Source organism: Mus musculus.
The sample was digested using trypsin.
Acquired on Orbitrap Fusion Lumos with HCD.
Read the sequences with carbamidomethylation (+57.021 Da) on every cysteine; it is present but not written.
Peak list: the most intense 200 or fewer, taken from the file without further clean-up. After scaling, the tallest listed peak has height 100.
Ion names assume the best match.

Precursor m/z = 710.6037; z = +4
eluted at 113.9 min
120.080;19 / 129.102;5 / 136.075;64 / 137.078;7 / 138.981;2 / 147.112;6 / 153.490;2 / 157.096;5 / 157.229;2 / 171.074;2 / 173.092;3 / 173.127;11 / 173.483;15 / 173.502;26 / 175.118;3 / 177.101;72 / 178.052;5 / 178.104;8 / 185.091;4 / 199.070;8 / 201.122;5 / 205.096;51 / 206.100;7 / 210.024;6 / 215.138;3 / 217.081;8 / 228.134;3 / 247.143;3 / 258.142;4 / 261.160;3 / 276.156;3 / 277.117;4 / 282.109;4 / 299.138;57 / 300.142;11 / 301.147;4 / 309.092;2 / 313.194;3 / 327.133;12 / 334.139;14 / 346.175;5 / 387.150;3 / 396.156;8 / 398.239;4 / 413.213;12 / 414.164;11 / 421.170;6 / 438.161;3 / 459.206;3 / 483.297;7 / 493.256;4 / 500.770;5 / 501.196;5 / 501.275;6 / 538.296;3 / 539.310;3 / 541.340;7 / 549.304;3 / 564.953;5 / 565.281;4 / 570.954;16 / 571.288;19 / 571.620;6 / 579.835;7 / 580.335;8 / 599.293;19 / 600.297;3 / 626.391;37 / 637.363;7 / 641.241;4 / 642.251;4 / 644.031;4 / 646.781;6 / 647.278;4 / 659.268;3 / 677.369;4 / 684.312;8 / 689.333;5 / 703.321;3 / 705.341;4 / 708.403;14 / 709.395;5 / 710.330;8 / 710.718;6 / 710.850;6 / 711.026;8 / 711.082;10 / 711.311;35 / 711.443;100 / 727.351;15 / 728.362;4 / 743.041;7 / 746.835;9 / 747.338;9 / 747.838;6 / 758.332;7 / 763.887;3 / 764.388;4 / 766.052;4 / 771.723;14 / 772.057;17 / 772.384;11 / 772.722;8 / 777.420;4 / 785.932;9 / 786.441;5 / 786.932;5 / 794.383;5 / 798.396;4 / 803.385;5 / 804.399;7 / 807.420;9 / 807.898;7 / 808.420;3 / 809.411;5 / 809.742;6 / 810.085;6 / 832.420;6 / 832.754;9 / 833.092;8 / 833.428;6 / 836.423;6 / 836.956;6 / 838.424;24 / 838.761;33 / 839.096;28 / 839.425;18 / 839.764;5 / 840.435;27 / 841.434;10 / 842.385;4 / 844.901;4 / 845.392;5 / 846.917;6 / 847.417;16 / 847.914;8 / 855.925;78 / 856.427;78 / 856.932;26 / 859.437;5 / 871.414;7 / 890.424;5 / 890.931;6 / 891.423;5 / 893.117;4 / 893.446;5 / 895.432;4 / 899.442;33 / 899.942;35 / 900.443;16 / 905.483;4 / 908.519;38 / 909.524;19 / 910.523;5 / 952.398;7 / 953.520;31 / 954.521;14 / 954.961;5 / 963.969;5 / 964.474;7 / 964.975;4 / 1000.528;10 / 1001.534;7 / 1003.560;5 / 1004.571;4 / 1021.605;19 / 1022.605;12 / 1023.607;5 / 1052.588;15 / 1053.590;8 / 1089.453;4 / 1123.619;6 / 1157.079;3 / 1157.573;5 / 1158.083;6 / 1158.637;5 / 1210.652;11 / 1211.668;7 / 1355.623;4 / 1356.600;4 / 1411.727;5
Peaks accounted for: 175.12 [y(1)+ +R] | 538.30 [y(4)+ +VTY] | 637.36 [y(5)+ +V] | 708.40 [y(6)+ +A] | 908.52 [y(8)+ +TV] | 1021.61 [y(9)+ +L] | 579.84 [y(10)++ +H] | 785.93 [y(14)++] | 1157.08 [y(21)++] | 771.72 [y(21)+++] | 809.41 [y(22)+++ +I] | 838.42 [y(23)+++ +S] | 327.13 [b(2)+ +YY] | 414.16 [b(3)+ +S] | 777.42 [y(14)-NH3++] | 396.16 [b(3)-H2O+] | 299.14 [a(2)+] | 136.08 [immonium Y] | 137.08 [immonium Y 13C] | 300.14 [a(2)+ 13C] | 301.15 [a(2)+ 13C2] | 580.34 [y(10)++ 13C] | 772.06 [y(21)+++ 13C] | 786.44 [y(14)++ 13C] | 809.74 [y(22)+++ 13C] | 838.76 [y(23)+++ 13C] | 839.10 [y(23)+++ 13C2] | 839.43 [y(23)+++ 13C3] | 909.52 [y(8)+ 13C] | 910.52 [y(8)+ 13C2] | 1022.61 [y(9)+ 13C] | 1023.61 [y(9)+ 13C2] | 1157.57 [y(21)++ 13C] | 1158.08 [y(21)++ 13C2]
Best match: YYSISSSQDHTPSEVHLTVAVVTYR, probability 0.90
Modifications: none | Elemental formula: C126H191N33O42 | Monoisotopic mass: 2838.3824 Da | Explained intensity: 25% | Bonds covered: 11 of 24 | Protein match: Nitric oxide synthase, inducible (Nos2, P29477) | Protein positions: 901-925 | Observed mass: 2838.386 Da | Residues the ladder does not order: S5-T11, P12-V15, T18-V19, V22-Y24